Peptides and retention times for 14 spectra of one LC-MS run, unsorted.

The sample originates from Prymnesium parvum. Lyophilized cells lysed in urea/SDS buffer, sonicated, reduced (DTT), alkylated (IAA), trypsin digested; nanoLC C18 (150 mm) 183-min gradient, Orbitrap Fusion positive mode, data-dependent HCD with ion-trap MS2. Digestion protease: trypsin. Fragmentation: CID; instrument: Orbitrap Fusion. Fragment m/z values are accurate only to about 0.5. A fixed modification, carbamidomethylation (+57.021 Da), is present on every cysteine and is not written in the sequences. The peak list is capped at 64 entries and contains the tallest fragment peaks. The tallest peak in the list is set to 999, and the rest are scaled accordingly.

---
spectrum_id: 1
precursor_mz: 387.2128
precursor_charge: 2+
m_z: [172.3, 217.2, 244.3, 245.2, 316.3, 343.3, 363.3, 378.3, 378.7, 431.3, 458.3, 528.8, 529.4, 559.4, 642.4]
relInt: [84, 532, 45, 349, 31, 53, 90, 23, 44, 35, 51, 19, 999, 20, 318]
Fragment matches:
mz,ion
244.3,y2 +PK
343.3,y3 +V
458.3,y4 +D
529.4,y5 +A
642.4,y6 +L
245.2,b2 +ML
316.3,b3 +A
431.3,b4 +D
217.2,a2
378.3,precursor-H2O²⁺
Proposed peptides:
- MLADVPK [confident, 99%]
RT: 39.3 min

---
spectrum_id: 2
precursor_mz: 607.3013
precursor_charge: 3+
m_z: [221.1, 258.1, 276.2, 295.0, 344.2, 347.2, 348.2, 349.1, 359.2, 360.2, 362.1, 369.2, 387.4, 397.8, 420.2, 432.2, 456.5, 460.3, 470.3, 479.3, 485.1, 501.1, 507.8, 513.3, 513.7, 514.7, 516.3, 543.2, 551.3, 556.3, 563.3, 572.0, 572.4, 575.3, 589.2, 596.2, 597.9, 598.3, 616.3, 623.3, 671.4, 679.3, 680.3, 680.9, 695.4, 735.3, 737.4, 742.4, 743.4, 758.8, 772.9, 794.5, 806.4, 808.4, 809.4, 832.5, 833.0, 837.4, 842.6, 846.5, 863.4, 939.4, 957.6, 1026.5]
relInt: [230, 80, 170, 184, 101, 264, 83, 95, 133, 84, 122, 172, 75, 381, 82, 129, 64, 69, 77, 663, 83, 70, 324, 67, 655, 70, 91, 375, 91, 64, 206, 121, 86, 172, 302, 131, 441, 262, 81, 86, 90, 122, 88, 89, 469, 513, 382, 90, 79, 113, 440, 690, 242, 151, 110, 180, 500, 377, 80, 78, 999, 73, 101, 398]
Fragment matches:
mz,ion
276.2,y2 +EK
347.2,y3 +A
460.3,y4 +L
575.3,y5 +D
735.3,y6 +C
806.4,y7 +A
863.4,y8 +G
432.2,y8²⁺
1026.5,y9 +Y
513.7,y9²⁺
563.3,y10²⁺ +V
832.5,y16²⁺
596.2,b6
695.4,b7 +V
794.5,b8 +V
397.8,b8²⁺
957.6,b9 +Y
479.3,b9²⁺
507.8,b10²⁺ +G
543.2,b11²⁺ +A
623.3,b12²⁺ +C
680.9,b13²⁺ +D
737.4,b14²⁺ +L
772.9,b15²⁺ +A
837.4,b16²⁺ +E
470.3,b9-H2O²⁺
Proposed peptides:
- RPGDVAVVYGACDLAEK [confident, 99%]
RT: 68.0 min

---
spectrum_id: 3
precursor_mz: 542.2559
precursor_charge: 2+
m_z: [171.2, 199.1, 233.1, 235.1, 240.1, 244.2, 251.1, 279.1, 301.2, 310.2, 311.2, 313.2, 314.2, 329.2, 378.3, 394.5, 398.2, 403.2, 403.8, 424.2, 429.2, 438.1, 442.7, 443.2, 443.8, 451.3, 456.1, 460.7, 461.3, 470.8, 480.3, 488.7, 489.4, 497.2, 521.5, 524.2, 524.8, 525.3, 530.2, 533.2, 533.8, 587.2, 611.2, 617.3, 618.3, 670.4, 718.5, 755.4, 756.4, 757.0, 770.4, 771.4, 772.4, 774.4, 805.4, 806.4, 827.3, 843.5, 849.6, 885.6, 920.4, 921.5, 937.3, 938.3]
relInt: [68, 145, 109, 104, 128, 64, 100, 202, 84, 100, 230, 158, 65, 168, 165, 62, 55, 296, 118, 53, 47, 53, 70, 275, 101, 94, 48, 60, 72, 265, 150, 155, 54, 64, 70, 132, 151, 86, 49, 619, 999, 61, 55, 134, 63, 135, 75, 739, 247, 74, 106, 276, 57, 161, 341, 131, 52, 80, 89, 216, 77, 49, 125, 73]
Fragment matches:
mz,ion
310.2,y2 +YK
480.3,y4 +GI
617.3,y5 +H
718.5,y6 +T
805.4,y7 +S
403.2,y7²⁺
460.7,y8²⁺ +D
279.1,b2 +YD
774.4,b7
937.3,b8 +Y
587.2,b5-NH3
251.1,a2
533.2,precursor-H2O²⁺
618.3,y5+i
806.4,y7+i
938.3,b8+i
Proposed peptides:
- YDSTHGIYK [confident, 99%]
RT: 23.7 min

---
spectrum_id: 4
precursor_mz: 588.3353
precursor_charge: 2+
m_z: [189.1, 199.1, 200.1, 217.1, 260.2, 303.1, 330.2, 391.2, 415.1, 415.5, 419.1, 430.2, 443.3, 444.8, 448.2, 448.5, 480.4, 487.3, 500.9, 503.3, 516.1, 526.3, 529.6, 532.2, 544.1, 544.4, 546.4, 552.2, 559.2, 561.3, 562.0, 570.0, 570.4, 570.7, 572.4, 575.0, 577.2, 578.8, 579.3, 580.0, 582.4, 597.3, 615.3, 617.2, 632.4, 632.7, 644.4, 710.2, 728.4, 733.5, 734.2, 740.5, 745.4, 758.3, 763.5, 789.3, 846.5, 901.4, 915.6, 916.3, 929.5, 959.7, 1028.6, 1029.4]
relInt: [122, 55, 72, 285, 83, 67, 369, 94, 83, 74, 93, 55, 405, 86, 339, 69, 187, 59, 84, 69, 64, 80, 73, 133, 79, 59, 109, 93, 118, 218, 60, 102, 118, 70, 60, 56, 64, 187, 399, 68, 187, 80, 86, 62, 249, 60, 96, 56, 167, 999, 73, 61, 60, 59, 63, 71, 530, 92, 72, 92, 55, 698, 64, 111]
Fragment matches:
mz,ion
260.2,y2 +LK
391.2,y3 +M
448.2,y4 +G
561.3,y5 +L
632.4,y6 +A
733.5,y7 +T
846.5,y8 +I
959.7,y9 +L
480.4,y9²⁺
217.1,b2 +SE
330.2,b3 +L
443.3,b4 +I
615.3,b6 +TA
728.4,b7 +L
916.3,b9 +GM
1029.4,b10 +L
430.2,y4-H2O
199.1,b2-H2O
526.3,b5-H2O
597.3,b6-H2O
189.1,a2
579.3,precursor-H2O²⁺
Proposed peptides:
- SELITALGMLK [confident, 99%]
RT: 103.4 min

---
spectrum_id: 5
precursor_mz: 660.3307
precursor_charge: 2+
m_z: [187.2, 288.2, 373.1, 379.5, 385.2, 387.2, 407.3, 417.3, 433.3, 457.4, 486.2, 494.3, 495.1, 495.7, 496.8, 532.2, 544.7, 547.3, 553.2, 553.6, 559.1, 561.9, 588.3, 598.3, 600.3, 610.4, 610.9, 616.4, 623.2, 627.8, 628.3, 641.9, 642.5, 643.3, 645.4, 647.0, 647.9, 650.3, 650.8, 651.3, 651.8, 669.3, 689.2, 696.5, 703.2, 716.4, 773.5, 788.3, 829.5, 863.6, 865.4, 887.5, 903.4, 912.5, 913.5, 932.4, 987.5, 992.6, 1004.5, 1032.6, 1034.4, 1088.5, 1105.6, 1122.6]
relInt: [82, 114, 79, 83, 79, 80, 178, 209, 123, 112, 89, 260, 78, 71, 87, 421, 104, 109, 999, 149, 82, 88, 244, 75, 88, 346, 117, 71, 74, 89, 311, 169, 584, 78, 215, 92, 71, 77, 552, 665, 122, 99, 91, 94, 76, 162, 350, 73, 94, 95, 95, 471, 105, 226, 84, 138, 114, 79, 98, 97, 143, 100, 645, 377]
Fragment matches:
mz,ion
288.2,y2 +LR
417.3,y3 +E
532.2,y4 +D
645.4,y5 +L
716.4,y6 +A
773.5,y7 +G
387.2,y7²⁺
887.5,y8 +N
1034.4,y9 +M[+15.9949]
1105.6,y10 +A
553.2,y10²⁺
433.3,b4
547.3,b5 +N
788.3,b8 +GAL
903.4,b9 +D
1032.6,b10 +E
628.3,y5-NH3
1088.5,y10-NH3
187.2,a2
1004.5,a10
651.3,precursor-H2O²⁺
Proposed peptides:
- TIAM[+15.9949]NGALDELR [confident, 99%]
RT: 64.9 min

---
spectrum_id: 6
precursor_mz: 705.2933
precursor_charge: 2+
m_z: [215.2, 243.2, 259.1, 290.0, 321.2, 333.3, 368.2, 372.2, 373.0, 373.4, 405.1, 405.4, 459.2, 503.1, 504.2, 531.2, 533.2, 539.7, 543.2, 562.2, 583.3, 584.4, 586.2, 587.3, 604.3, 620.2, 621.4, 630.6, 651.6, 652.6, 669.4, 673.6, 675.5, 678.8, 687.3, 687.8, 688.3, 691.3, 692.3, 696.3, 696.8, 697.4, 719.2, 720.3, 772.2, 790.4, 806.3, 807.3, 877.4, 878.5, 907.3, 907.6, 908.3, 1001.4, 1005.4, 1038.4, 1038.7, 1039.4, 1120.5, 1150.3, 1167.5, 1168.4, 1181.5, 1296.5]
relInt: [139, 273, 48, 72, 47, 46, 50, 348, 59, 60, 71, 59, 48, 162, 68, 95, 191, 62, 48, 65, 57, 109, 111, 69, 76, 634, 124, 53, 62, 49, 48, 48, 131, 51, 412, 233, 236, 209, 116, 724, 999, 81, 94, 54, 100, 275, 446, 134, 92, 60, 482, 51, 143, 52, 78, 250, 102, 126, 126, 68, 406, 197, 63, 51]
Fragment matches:
mz,ion
290.0,y2 +DR
405.1,y3 +D
533.2,y4 +Q
620.2,y5 +S
691.3,y6 +A
806.3,y7 +D
907.3,y8 +T
1038.4,y9 +M
1167.5,y10 +E
584.4,y10²⁺
1296.5,y11 +E
243.2,b2 +IE
372.2,b3 +E
503.1,b4 +M
604.3,b5 +T
719.2,b6 +D
790.4,b7 +A
877.4,b8 +S
1005.4,b9 +Q
1120.5,b10 +D
586.2,b5-H2O
772.2,b7-H2O
215.2,a2
696.3,precursor-H2O²⁺
373.0,b3+i
504.2,b4+i
621.4,y5+i
692.3,y6+i
720.3,b6+i
807.3,y7+i
878.5,b8+i
1168.4,y10+i
Proposed peptides:
- IEEMTDASQDDR [confident, 99%]
RT: 34.5 min

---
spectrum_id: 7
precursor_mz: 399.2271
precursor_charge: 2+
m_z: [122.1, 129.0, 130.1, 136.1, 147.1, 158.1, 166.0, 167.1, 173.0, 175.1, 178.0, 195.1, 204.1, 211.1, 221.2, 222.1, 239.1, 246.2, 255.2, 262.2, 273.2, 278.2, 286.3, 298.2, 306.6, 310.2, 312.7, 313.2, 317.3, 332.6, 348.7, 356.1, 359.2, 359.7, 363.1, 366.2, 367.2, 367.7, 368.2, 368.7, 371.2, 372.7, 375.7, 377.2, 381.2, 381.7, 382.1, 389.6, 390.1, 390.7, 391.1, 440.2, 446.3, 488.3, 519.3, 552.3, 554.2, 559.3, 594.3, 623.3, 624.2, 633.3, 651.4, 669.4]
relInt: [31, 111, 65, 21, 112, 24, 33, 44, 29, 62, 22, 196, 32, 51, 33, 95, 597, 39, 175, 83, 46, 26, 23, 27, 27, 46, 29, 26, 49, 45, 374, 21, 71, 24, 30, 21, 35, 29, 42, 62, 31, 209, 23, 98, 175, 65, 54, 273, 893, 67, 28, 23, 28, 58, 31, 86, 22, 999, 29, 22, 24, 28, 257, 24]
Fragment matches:
mz,ion
147.1,y1 +K
246.2,y2 +V
359.2,y3 +L
488.3,y4 +E
559.3,y5 +A
348.7,y6²⁺ +H
239.1,b2 +TH
310.2,b3 +A
552.3,b5 +EL
651.4,b6 +V
129.0,y1-H2O
221.2,b2-H2O
222.1,b2-NH3
633.3,b6-H2O
211.1,a2
390.1,precursor-H2O²⁺
Proposed peptides:
- THAELVK [confident, 99%]
RT: 4.3 min

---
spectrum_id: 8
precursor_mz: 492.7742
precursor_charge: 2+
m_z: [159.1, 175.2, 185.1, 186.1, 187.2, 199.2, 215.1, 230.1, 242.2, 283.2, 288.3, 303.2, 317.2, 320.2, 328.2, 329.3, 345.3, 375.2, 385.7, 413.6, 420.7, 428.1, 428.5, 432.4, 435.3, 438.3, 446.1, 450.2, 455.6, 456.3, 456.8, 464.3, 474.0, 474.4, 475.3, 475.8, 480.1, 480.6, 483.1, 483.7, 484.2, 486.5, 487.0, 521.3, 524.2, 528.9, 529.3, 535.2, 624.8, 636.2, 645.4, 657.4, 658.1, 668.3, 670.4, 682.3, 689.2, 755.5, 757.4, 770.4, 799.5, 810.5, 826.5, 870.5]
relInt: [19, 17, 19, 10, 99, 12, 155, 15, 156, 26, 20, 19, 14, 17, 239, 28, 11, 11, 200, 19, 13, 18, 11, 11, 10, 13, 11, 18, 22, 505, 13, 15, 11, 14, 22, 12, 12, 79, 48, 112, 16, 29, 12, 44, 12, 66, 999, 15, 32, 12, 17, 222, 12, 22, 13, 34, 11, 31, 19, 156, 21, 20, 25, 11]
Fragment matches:
mz,ion
288.3,y2 +LR
529.3,y5 +PGS
657.4,y6 +Q
770.4,y7 +L
385.7,y7²⁺
215.1,b2 +DV
328.2,b3 +L
456.3,b4 +Q
187.2,a2
483.7,precursor-H2O²⁺
Proposed peptides:
- DVLQPGSLR [confident, 99%]
RT: 55.9 min

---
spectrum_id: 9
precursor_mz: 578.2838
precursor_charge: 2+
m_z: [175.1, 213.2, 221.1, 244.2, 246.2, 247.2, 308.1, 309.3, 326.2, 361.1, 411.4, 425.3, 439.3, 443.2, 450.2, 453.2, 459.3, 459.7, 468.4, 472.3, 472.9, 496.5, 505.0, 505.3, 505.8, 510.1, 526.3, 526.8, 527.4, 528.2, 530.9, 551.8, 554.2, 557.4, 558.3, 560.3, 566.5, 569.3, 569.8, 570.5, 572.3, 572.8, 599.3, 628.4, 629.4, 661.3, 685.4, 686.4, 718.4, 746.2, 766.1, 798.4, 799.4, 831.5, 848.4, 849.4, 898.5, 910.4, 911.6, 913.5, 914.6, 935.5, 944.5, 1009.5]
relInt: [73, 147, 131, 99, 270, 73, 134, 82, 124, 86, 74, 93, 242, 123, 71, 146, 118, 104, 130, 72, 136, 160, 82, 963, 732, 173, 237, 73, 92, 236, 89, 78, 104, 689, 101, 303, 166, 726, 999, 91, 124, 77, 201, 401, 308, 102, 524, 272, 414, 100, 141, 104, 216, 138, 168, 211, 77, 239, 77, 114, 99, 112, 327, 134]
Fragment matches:
mz,ion
246.2,y2 +VK
361.1,y3 +D
557.4,y5 +PV
628.4,y6 +A
685.4,y7 +G
848.4,y8 +Y
935.5,y9 +S
468.4,y9²⁺
221.1,b2 +YG
308.1,b3 +S
528.2,b5 +YG
599.3,b6 +A
910.4,b9 +PVD
1009.5,b10 +V
453.2,b4-H2O
510.1,b5-H2O
443.2,a4
569.8,precursor-H2O²⁺
558.3,y5+i
686.4,y7+i
911.6,b9+i
Proposed peptides:
- YGSYGAPVDVK [confident, 99%]
RT: 52.3 min

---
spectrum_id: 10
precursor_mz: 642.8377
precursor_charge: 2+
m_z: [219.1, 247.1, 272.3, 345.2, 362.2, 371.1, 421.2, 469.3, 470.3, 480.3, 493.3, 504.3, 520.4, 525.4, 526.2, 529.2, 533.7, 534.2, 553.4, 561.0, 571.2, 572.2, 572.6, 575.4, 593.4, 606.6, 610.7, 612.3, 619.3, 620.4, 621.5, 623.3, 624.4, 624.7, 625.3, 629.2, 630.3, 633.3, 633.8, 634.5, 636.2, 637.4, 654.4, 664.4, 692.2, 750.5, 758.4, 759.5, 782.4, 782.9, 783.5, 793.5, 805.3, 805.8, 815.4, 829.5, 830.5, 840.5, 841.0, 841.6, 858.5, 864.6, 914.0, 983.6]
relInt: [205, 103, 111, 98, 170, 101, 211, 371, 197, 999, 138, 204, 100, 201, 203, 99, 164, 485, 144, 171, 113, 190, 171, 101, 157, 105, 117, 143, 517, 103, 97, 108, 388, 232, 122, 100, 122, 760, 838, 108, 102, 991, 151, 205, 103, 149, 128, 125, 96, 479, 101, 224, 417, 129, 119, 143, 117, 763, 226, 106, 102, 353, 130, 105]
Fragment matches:
mz,ion
480.3,y4
593.4,y5 +L
664.4,y6 +A
793.5,y7 +E
864.6,y8 +A
534.2,y10²⁺ +AM
219.1,b2 +FA
421.2,b4 +AM
692.2,b7 +AEA
805.3,b8 +L
633.8,precursor-H2O²⁺
Proposed peptides:
- FAAMAEALPHVK [confident, 99%]
RT: 68.0 min

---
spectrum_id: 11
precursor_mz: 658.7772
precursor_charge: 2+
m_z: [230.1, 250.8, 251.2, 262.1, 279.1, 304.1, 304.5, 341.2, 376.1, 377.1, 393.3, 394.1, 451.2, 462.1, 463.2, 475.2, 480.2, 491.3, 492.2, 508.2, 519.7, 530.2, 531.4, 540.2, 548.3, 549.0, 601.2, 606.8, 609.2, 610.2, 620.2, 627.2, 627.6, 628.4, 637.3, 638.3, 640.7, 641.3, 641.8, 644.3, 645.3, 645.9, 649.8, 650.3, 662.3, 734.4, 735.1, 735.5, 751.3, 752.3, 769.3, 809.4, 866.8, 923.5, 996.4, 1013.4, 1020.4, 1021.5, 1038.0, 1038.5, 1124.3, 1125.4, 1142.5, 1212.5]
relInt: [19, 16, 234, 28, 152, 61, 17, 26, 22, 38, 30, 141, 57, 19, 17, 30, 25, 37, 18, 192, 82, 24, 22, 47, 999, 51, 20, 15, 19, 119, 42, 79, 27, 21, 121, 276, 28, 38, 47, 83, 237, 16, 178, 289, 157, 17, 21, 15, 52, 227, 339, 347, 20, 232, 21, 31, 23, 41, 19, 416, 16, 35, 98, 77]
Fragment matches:
mz,ion
304.1,y2 +ER
451.2,y3 +F
548.3,y4 +P
662.3,y5 +N
809.4,y6 +F
923.5,y7 +N
1038.5,y8 +D
519.7,y8²⁺
279.1,b2 +DY
394.1,b3 +D
508.2,b4 +N
769.3,b6 +FN
1013.4,b8 +PF
1142.5,b9 +E
644.3,y5-H2O
645.3,y5-NH3
1020.4,y8-H2O
1021.5,y8-NH3
376.1,b3-H2O
377.1,b3-NH3
491.3,b4-NH3
637.3,b5-H2O
638.3,b5-NH3
751.3,b6-H2O
752.3,b6-NH3
996.4,b8-NH3
1125.4,b9-NH3
251.2,a2
480.2,a4
627.2,a5
649.8,precursor-H2O²⁺
Proposed peptides:
- DYDNFNPFER [confident, 99%]
RT: 93.1 min

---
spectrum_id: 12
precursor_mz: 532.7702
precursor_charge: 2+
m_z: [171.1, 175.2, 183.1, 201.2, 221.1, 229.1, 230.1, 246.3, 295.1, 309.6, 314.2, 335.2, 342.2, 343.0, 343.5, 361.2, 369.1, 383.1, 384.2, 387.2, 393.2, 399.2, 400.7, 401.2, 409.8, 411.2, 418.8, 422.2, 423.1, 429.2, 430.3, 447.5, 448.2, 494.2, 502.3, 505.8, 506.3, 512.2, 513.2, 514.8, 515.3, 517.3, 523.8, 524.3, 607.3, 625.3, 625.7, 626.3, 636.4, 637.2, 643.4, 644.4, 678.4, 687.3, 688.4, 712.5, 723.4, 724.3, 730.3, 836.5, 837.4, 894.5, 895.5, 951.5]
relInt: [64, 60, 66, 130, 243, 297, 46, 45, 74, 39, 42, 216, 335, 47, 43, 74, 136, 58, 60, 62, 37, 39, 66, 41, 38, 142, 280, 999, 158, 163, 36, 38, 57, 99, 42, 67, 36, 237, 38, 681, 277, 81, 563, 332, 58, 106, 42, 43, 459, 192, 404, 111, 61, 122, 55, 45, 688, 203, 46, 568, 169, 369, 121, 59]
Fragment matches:
mz,ion
175.2,y1 +R
335.2,y2 +C
422.2,y3 +S
636.4,y5 +TL
723.4,y6 +S
836.5,y7 +L
418.8,y7²⁺
951.5,y8 +D
229.1,b2 +LD
342.2,b3 +L
429.2,b4 +S
643.4,b6 +TL
730.3,b7 +S
517.3,y4-H2O
411.2,b4-H2O
512.2,b5-H2O
712.5,b7-H2O
201.2,a2
314.2,a3
401.2,a4
523.8,precursor-H2O²⁺
423.1,y3+i
430.3,b4+i
513.2,b5-H2O+i
637.2,y5+i
644.4,b6+i
724.3,y6+i
837.4,y7+i
Proposed peptides:
- LDLSTLSCR [confident, 99%]
RT: 71.6 min

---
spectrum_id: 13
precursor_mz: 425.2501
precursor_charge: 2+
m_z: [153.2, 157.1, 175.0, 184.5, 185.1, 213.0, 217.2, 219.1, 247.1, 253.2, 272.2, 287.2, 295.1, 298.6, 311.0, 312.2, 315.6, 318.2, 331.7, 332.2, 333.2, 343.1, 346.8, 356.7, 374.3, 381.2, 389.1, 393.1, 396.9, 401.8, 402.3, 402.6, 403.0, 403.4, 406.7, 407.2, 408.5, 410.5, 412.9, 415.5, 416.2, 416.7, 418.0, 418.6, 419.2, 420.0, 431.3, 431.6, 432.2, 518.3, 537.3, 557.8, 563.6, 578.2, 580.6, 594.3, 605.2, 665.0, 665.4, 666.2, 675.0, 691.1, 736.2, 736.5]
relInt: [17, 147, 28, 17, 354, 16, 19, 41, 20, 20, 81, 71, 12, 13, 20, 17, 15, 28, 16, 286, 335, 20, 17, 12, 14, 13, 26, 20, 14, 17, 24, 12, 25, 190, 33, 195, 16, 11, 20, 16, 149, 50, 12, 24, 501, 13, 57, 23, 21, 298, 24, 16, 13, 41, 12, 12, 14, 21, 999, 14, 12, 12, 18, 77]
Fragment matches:
mz,ion
175.0,y1 +R
272.2,y2 +P
419.2,y3 +F
518.3,y4 +V
665.4,y5 +F
333.2,y5²⁺
736.5,y6 +A
185.1,b2 +LA
332.2,b3 +F
431.3,b4 +V
402.3,y3-NH3
403.4,a4
157.1,a2 or y1-H2O
416.2,precursor-H2O²⁺
Proposed peptides:
- LAFVFPR [confident, 99%]
RT: 87.4 min

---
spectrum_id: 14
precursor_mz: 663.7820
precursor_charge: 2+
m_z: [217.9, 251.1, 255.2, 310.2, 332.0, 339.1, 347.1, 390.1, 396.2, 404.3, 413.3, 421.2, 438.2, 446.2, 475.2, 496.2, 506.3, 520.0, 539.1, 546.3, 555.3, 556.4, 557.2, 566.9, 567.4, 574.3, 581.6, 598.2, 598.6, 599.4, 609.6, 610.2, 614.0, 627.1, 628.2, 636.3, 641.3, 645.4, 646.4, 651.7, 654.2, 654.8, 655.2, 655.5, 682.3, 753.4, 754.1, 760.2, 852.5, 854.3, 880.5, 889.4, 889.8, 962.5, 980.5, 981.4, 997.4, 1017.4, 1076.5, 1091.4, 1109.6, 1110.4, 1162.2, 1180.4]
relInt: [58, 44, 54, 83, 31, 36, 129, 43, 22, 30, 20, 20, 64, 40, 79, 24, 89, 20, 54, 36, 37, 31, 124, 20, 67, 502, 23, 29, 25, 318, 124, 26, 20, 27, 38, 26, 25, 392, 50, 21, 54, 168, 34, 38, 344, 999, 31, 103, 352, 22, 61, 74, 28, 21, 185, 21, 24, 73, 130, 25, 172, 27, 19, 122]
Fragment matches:
mz,ion
310.2,y2 +YK
438.2,y3 +Q
567.4,y4 +E
682.3,y5 +D
753.4,y6 +A
852.5,y7 +V
980.5,y8 +Q
1109.6,y9 +E
555.3,y9²⁺
217.9,b2 +GC
347.1,b3 +E
475.2,b4 +Q
574.3,b5 +V
645.4,b6 +A
760.2,b7 +D
889.4,b8 +E
1017.4,b9 +Q
1180.4,b10 +Y
421.2,y3-NH3
962.5,y8-H2O
1091.4,y9-H2O
557.2,b5-NH3
628.2,b6-NH3
654.8,precursor-H2O²⁺
646.4,b6+i
981.4,y8+i
1110.4,y9+i
Proposed peptides:
- GCEQVADEQYK [confident, 99%]
RT: 29.4 min